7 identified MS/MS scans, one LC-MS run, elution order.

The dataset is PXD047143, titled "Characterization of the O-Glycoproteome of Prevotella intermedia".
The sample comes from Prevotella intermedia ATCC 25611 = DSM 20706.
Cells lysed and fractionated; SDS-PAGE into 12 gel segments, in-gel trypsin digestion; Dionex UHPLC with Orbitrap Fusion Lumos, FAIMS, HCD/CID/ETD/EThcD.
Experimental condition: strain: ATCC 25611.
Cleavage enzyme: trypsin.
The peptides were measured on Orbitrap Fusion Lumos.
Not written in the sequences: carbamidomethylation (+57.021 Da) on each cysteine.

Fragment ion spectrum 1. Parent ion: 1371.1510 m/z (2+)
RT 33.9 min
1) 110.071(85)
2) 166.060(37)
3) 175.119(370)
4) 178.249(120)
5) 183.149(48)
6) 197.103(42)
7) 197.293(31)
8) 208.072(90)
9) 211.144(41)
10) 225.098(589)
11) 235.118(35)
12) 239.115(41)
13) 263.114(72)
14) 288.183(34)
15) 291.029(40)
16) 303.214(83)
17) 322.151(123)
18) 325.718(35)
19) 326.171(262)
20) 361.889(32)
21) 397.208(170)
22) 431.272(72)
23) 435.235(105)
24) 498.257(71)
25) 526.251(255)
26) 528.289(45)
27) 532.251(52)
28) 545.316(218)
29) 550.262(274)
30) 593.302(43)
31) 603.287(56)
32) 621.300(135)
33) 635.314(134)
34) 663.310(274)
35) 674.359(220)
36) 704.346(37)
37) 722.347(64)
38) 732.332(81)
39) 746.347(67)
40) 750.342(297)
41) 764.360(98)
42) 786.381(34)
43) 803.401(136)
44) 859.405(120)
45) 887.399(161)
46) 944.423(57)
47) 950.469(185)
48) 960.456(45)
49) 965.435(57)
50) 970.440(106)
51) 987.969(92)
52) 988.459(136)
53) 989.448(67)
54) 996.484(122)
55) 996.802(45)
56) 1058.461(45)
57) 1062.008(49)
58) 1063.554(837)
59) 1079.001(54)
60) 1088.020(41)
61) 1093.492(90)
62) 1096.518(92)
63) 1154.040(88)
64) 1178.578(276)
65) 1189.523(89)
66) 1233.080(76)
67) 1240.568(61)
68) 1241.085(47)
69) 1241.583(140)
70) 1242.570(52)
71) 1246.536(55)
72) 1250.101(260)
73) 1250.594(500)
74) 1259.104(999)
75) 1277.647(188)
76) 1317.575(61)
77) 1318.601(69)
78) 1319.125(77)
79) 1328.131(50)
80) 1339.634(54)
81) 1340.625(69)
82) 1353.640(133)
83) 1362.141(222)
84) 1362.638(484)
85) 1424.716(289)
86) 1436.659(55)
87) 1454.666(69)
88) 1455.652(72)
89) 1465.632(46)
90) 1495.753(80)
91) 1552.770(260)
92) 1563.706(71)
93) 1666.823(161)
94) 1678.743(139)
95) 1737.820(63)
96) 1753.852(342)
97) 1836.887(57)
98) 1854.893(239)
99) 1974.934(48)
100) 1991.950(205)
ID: SHPLDAEHTSNGAFVDLFEENQKR
Match confidence: confident
Lower-ranked matches: none
Peaks accounted for:
- y1, 175.119
- y2, 303.214
- y3, 431.272
- y4, 545.316
- y5, 674.359
- y6, 803.401
- y7, 950.469
- y8, 1063.554
- y9, 1178.578
- y10, 1277.647
- y11, 1424.716
- y12, 1495.753
- y13, 1552.770
- y14, 1666.823
- y15, 1753.852
- y16, 1854.893
- y17, 1991.950
- y17 2+, 996.484
- y19 2+, 1096.518
- y20 2+, 1154.040
- y22 2+, 1259.104
- b2, 225.098
- b3, 322.151
- b4, 435.235
- b5, 550.262
- b6, 621.300
- b7, 750.342
- b8, 887.399
- b11, 1189.523
- b12, 1246.536
- b13, 1317.575
- b15, 1563.706
- b16, 1678.743
- y4-NH3, 528.289
- y6-NH3, 786.381
- y16-H2O, 1836.887
- y17-NH3, 1974.934
- y17-NH3 2+, 987.969
- y22-H2O 2+, 1250.101
- y22-NH3 2+, 1250.594
- y23-NH3 2+, 1319.125
- b5-H2O, 532.251
- b6-H2O, 603.287
- b7-H2O, 732.332
- b9-H2O, 970.440
- a2, 197.103
- a6, 593.302
- a7, 722.347
- a8, 859.405
- parent-H2O 2+, 1362.141
- parent-NH3 2+, 1362.638
- int PL-CO, 183.149
- int PL, 211.144
- int HP, 235.118
- int HT, 239.115
- int PLD, 326.171
- int PLDA, 397.208
- int PLDAE, 526.251
- int PLDAEH, 663.310
- Imm-H, 110.071

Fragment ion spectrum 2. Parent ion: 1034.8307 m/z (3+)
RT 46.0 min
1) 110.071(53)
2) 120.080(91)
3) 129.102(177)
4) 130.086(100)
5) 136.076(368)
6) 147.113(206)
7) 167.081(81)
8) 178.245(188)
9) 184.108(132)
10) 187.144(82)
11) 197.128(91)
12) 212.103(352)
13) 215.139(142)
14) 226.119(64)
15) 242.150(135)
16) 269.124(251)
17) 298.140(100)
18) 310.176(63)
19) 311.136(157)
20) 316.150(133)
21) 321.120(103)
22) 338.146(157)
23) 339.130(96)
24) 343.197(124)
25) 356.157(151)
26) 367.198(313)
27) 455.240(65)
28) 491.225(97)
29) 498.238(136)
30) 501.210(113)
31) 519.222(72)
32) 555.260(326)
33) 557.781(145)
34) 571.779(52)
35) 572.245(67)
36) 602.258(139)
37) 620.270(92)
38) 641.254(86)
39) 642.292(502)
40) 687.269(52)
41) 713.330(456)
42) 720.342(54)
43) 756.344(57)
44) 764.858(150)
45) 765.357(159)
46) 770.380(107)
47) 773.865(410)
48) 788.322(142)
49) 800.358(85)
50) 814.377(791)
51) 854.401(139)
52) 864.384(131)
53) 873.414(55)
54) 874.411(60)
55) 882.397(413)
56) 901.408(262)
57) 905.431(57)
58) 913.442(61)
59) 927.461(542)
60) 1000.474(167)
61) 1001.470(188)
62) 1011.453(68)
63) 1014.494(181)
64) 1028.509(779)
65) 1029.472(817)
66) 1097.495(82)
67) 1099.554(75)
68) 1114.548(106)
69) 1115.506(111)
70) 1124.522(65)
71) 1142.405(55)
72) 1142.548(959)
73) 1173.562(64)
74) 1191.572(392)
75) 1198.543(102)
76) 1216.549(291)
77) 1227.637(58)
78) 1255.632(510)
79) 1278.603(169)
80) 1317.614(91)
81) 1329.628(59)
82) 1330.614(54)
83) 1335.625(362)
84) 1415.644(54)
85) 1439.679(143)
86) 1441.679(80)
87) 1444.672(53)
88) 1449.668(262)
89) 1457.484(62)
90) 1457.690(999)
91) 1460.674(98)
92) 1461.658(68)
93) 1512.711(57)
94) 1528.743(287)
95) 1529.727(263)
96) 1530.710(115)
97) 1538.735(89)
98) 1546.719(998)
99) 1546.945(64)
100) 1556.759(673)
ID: GAITDTEGHFIISDVPNGSYTLTASGMGYK
Match confidence: confident
Lower-ranked matches: none
Peaks accounted for:
- y1, 147.113
- y2, 310.176
- y3, 367.198
- y4, 498.238
- y5, 555.260
- y6, 642.292
- y7, 713.330
- y8, 814.377
- y9, 927.461
- y10, 1028.509
- y11, 1191.572
- y12, 1278.603
- y13, 1335.625
- y14, 1449.668
- y15, 1546.719
- y15 2+, 773.865
- b3, 242.150
- b4, 343.197
- b9, 882.397
- b10, 1029.472
- b11, 1142.548
- b11 2+, 571.779
- b12, 1255.632
- b14, 1457.690
- b15, 1556.759
- y1-H2O, 129.102
- y1-NH3, 130.086
- y11-H2O, 1173.562
- y13-H2O, 1317.614
- y15-H2O 2+, 764.858
- y15-NH3 2+, 765.357
- b9-H2O, 864.384
- b10-H2O, 1011.453
- b14-H2O, 1439.679
- b14-H2O 2+, 720.342
- b15-H2O, 1538.735
- a9, 854.401
- a10, 1001.470
- a11, 1114.548
- a12, 1227.637
- int PN-CO, 184.108
- int IT-CO, 187.144
- int VP, 197.128
- int PN, 212.103
- int IT, 215.139
- int PNG, 269.124
- int ISD-H2O, 298.140
- int ISD, 316.150
- int PNGS, 356.157
- int GHFI, 455.240
- int PNGSY, 519.222
- int PNGSYT, 620.270
- Imm-H, 110.071
- Imm-F, 120.080
- Imm-Y, 136.076

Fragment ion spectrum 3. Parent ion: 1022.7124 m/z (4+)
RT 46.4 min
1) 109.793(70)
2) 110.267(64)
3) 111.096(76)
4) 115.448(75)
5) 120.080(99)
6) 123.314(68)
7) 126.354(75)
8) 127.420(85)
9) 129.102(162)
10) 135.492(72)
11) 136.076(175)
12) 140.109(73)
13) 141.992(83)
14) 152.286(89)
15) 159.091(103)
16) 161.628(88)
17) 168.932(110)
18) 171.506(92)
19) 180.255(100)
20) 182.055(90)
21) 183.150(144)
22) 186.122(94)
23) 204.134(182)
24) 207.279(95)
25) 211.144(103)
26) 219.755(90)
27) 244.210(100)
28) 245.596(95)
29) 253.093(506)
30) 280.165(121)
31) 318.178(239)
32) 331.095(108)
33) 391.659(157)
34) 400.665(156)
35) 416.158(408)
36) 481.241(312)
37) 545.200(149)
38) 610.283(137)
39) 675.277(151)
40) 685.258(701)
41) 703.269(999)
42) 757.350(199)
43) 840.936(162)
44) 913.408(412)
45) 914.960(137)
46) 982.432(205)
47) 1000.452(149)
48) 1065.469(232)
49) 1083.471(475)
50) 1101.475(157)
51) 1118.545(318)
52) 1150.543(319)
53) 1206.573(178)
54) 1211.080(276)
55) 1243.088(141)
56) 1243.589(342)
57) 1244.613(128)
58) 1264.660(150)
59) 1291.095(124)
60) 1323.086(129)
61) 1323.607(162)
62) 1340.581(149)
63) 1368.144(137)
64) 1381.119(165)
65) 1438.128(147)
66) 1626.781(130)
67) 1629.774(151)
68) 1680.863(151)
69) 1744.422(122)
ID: DHYEGTPLSTLNDCGQGNWDM(ox)PYRPTPLVFEYNGK
Match confidence: confident
Lower-ranked matches: none
Peaks accounted for:
- y2, 204.134
- y3, 318.178
- y4, 481.241
- y5, 610.283
- y6, 757.350
- y11, 1264.660
- y14, 1680.863
- y14 2+, 840.936
- y19 2+, 1150.543
- y21 2+, 1243.088
- y22 2+, 1323.086
- b2, 253.093
- b3, 416.158
- b4, 545.200
- b6, 703.269
- b7 2+, 400.665
- b8, 913.408
- b10, 1101.475
- y1-H2O, 129.102
- y2-H2O, 186.122
- y19-CH4SO 2+, 1118.545
- y21-CH4SO 2+, 1211.080
- y22-CH4SO 2+, 1291.095
- b6-H2O, 685.258
- b7-H2O 2+, 391.659
- b9-H2O, 982.432
- b10-H2O, 1083.471
- a6, 675.277
- int PL-CO, 183.150
- int PL, 211.144
- Imm-F, 120.080
- Imm-Y, 136.076
- Imm-W, 159.091
- y21 2+ isotope, 1243.589

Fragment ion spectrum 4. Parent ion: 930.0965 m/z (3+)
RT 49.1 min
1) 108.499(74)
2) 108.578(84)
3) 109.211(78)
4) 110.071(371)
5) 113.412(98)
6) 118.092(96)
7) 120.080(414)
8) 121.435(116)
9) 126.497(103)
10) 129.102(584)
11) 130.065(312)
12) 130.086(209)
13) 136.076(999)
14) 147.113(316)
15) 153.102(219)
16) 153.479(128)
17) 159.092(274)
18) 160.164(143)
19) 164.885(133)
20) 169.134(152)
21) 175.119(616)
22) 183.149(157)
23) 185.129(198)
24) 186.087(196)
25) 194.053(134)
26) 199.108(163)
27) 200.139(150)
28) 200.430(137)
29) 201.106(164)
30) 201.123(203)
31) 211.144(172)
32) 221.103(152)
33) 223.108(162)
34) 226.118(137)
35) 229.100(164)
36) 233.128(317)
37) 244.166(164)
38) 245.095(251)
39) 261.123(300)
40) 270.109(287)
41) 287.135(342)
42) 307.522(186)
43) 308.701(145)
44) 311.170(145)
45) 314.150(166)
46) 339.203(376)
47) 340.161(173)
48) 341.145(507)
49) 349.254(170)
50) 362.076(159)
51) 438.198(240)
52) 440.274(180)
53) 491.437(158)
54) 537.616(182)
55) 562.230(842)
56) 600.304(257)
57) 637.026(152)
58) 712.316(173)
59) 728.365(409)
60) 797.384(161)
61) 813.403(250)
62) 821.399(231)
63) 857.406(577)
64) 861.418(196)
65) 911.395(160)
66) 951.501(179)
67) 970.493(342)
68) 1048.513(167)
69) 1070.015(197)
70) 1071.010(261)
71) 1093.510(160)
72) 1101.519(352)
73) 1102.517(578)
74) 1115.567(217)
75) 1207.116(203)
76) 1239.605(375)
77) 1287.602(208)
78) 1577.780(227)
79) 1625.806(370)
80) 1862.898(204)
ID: QGTAPM(ox)PYWDPLQWMIEQCHKR
Match confidence: confident
Lower-ranked matches: none
Peaks accounted for:
- y1, 175.119
- y3, 440.274
- y4, 600.304
- y5, 728.365
- y6, 857.406
- y7, 970.493
- y8, 1101.519
- y9, 1287.602
- y12, 1625.806
- y12 2+, 813.403
- b2, 186.087
- b3, 287.135
- b3-NH3, 270.109
- b4-H2O, 340.161
- b4-NH3, 341.145
- b5-NH3, 438.198
- int PLQ, 339.203
- int PYWD, 562.230
- Imm-H, 110.071
- Imm-Y, 136.076
- Imm-W, 159.092

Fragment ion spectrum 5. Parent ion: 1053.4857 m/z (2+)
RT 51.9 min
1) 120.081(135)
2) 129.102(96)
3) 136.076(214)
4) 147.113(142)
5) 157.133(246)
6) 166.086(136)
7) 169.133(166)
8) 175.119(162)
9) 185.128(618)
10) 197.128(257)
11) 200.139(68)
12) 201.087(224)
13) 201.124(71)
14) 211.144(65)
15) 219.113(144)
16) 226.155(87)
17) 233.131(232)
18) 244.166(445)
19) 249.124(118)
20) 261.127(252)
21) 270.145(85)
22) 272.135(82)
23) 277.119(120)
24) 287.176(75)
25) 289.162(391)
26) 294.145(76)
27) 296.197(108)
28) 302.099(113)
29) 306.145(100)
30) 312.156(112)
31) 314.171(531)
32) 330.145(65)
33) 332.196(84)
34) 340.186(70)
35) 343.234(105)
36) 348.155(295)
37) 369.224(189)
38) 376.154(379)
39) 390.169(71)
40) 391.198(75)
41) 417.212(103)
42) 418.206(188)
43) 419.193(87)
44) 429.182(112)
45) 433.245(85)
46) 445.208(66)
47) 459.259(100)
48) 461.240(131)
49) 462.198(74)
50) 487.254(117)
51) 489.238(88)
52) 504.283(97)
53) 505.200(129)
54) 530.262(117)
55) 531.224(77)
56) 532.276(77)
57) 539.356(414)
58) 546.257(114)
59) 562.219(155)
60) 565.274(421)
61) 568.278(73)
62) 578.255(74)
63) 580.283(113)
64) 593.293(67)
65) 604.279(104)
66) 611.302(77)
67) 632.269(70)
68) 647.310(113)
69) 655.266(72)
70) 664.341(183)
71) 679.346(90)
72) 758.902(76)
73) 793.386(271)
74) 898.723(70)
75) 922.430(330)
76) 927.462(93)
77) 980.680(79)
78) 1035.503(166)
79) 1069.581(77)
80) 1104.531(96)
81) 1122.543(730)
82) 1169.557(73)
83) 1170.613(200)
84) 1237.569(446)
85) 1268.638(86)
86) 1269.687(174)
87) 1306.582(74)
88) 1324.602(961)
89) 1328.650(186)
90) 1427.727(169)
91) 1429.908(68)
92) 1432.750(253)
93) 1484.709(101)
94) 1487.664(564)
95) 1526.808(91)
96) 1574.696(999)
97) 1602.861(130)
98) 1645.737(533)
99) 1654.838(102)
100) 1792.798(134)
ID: LAEFASYSDSLEEVFENR
Match confidence: confident
Lower-ranked matches: none
Peaks accounted for:
- y1, 175.119
- y2, 289.162
- y3, 418.206
- y4, 565.274
- y5, 664.341
- y6, 793.386
- y7, 922.430
- y8, 1035.503
- y9, 1122.543
- y10, 1237.569
- y11, 1324.602
- y12, 1487.664
- y13, 1574.696
- y14, 1645.737
- y15, 1792.798
- b2, 185.128
- b3, 314.171
- b4, 461.240
- b5, 532.276
- y2-NH3, 272.135
- y5-NH3, 647.310
- y9-H2O, 1104.531
- y11-H2O, 1306.582
- a2, 157.133
- a4, 433.245
- a5, 504.283
- int AE, 201.087
- int SL, 201.124
- int FA, 219.113
- int EF-CO, 249.124
- int EF, 277.119
- int FAS, 306.145
- int AEF-H2O, 330.145
- int AEF, 348.155
- int AEFA, 419.193
- Imm-F, 120.081
- Imm-Y, 136.076
Looks chimeric with: M(ox)LDEGIYVTGFYYPVVPK [z=2] - y1 147.113, y2 244.166, b2 261.127, y3 343.234, b3 376.154, b4 505.200, y5 539.356, b5 562.219, y10 1170.613, y11 1269.687, y12 1432.750, y14 1602.861

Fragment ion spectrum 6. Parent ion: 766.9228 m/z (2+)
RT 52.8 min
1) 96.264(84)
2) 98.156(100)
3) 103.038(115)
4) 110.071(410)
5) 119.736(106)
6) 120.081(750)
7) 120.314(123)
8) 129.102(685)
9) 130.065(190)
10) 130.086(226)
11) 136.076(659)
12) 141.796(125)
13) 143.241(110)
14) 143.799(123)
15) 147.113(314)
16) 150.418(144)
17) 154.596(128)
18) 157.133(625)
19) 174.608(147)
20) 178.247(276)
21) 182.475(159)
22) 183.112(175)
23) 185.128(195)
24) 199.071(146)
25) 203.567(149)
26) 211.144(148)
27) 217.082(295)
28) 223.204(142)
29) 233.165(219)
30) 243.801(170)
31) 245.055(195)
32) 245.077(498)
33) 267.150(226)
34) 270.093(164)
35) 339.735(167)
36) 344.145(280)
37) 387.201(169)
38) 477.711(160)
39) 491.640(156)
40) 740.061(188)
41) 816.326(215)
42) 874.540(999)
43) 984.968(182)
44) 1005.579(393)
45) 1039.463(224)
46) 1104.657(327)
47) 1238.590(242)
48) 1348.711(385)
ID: ALDEVMPIAFSIVK
Match confidence: probable
Lower-ranked matches: none
Peaks accounted for:
- y1, 147.113
- y8, 874.540
- y9, 1005.579
- y10, 1104.657
- y12, 1348.711
- b2, 185.128
- y1-H2O, 129.102
- y1-NH3, 130.086
- a2, 157.133
- int DEV, 344.145
- Imm-F, 120.081

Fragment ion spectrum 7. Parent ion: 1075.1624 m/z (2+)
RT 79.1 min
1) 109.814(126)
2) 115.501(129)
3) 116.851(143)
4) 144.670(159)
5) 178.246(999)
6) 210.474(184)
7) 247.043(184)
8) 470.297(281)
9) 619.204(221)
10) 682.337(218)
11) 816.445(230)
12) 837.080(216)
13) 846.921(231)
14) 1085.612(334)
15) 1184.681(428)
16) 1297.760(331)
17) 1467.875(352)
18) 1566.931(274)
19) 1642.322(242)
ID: TAIIAIVAVLVVVAAFFLYR
Match confidence: probable
Lower-ranked matches: none
Peaks accounted for:
- y6, 816.445
- y9, 1085.612
- y10, 1184.681
- y11, 1297.760
- y13, 1467.875
- y14, 1566.931
- b5, 470.297